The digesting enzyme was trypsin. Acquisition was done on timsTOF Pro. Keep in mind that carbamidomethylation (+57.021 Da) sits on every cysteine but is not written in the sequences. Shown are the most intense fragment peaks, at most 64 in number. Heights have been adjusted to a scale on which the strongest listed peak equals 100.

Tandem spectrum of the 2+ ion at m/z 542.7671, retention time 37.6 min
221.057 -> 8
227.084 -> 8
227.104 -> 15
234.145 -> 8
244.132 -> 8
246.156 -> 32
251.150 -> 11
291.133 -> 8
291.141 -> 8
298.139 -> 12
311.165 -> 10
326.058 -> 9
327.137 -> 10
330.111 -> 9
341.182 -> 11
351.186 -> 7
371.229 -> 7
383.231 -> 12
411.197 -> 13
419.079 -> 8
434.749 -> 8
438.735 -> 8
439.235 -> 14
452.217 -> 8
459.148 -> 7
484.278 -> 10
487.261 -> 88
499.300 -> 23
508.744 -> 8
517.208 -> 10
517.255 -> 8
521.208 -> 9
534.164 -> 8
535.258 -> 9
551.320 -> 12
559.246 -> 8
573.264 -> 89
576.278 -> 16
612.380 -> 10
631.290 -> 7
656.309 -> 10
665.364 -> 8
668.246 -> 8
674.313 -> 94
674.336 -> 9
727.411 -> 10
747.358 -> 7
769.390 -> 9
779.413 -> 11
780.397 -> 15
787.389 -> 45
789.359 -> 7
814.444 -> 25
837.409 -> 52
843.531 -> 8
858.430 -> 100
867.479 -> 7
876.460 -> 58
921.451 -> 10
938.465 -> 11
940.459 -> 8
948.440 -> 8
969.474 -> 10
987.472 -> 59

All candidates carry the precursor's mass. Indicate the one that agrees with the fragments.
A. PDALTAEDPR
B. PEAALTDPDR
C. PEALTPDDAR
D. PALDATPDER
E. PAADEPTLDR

Candidate C.

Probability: 0.99
Ion assignments: {"y2": 246.156, "y5": 573.264, "y6": 674.313, "y7": 787.389, "y8": 858.430, "y9": 987.472, "b2": 227.104, "b3": 298.139, "y6-H2O": 656.309, "y7-H2O": 769.390, "y9-H2O": 969.474, "internal ALTP": 383.231}